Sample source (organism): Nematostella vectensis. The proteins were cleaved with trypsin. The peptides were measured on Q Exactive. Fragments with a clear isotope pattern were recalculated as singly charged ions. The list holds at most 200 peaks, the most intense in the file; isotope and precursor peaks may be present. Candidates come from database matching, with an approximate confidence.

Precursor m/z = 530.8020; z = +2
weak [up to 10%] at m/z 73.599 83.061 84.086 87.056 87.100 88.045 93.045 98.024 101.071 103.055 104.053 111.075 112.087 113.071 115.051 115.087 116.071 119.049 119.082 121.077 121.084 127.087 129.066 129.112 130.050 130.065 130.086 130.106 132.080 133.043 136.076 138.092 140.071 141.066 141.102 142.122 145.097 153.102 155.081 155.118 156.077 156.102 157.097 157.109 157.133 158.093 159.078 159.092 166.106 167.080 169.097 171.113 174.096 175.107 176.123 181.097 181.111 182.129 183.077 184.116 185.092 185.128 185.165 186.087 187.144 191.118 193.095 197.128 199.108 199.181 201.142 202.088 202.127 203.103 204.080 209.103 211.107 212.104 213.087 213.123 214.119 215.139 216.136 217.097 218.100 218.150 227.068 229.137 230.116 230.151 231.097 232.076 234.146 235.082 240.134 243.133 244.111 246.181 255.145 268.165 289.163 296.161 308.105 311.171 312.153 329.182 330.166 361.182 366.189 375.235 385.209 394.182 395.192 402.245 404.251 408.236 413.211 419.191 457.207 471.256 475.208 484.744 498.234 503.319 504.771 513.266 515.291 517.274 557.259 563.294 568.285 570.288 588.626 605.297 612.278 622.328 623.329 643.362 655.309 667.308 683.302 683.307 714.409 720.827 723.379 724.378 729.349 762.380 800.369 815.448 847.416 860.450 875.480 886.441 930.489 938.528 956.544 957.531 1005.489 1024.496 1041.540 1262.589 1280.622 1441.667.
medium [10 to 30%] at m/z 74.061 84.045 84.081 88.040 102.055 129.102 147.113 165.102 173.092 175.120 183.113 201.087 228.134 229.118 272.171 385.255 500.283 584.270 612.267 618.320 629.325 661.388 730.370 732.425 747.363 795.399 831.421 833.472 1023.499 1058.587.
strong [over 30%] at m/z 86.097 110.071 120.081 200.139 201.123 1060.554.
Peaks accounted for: y1 at 147.113 | y2 at 246.181 | y4 at 404.251 | y5 at 503.319 | y7 at 661.388 | y8 at 732.425 | y9 at 833.472 | b2 at 228.134 | b3 at 329.182 | y1-H2O at 129.102 | y1-NH3 at 130.086 | y8-H2O at 714.409 | y9-H2O++ at 408.236 | b2-NH3 at 211.107 | b3-H2O at 311.171 | b3-NH3 at 312.153 | a1 at 87.056 | a2 at 200.139 | imm(T) at 74.061 | imm(K-NH3) at 84.081 | imm(L/I) at 86.097 | imm(L/I) M+1 at 87.100 | a2 M+1 at 201.142 | b2 M+1 at 229.137
Candidate peptides:
1) NLTAGTVSAVK [98%]
Formula: C45H81N13O16; Monoisotopic mass: 1059.5924 Da; Bonds covered: 7 of 10; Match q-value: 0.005; Order taken from the database: N1-L2, G5-T6, S8-A9